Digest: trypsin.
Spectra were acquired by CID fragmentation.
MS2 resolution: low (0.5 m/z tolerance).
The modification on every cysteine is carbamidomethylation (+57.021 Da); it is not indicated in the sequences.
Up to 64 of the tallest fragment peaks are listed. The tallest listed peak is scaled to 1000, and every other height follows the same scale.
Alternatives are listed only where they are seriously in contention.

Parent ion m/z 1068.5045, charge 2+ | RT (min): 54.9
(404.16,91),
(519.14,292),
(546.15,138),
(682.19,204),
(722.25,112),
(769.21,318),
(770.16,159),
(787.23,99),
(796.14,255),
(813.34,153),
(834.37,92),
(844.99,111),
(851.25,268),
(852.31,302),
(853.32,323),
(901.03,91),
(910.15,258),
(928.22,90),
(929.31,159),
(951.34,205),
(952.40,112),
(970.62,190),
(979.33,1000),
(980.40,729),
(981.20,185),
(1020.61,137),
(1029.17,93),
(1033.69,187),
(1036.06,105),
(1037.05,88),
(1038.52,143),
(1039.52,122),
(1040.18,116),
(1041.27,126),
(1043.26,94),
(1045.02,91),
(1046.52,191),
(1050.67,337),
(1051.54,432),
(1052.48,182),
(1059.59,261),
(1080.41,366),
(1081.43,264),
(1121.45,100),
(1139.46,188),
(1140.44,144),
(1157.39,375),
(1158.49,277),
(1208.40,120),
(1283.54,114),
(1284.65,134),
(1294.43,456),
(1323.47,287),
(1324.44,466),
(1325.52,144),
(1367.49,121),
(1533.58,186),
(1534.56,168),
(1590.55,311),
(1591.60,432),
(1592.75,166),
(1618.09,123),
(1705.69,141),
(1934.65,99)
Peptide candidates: {"STEIDGPIDQTPLSYDAEGK": "secure"}
Molecular formula: C91H142N22O37; Theoretical neutral mass: 2134.9906 Da; Mass error: +1.8 ppm; Intensity explained: 49%; Cleavages seen: 10 of 19; Neutral mass: 2134.994 Da; Order not fixed by the main ion series: S1-I4, P7-I8, P12-L13, S14-Y15, A17-K20
Identified fragments:
(404.16,91) y4,
(519.14,292) y5,
(546.15,138) b5,
(682.19,204) y6 or b7-H2O,
(722.25,112) unknown,
(769.21,318) y7,
(770.16,159) y7 iso1,
(787.23,99) unknown,
(796.14,255) unknown,
(813.34,153) b8,
(834.37,92) unknown,
(844.99,111) unknown,
(851.25,268) unknown,
(852.31,302) unknown,
(853.32,323) y16(2+),
(901.03,91) unknown,
(910.15,258) y17(2+) or b9-H2O,
(928.22,90) b9,
(929.31,159) unknown,
(951.34,205) unknown,
(952.40,112) unknown,
(970.62,190) unknown,
(979.33,1000) y9,
(980.40,729) y9 iso1,
(981.20,185) unknown,
(1020.61,137) unknown,
(1029.17,93) unknown,
(1033.69,187) unknown,
(1036.06,105) unknown,
(1037.05,88) unknown,
(1038.52,143) unknown,
(1039.52,122) unknown,
(1040.18,116) unknown,
(1041.27,126) unknown,
(1043.26,94) unknown,
(1045.02,91) unknown,
(1046.52,191) unknown,
(1050.67,337) unknown,
(1051.54,432) unknown,
(1052.48,182) unknown,
(1059.59,261) prec-H2O(2+),
(1080.41,366) y10,
(1081.43,264) y10 iso1,
(1121.45,100) unknown,
(1139.46,188) b11-H2O,
(1140.44,144) unknown,
(1157.39,375) b11,
(1158.49,277) b11 iso1,
(1208.40,120) y11,
(1283.54,114) unknown,
(1284.65,134) unknown,
(1294.43,456) unknown,
(1323.47,287) y12,
(1324.44,466) unknown,
(1325.52,144) unknown,
(1367.49,121) b13,
(1533.58,186) y14,
(1534.56,168) y14 iso1,
(1590.55,311) y15,
(1591.60,432) unknown,
(1592.75,166) unknown,
(1618.09,123) unknown,
(1705.69,141) y16,
(1934.65,99) unknown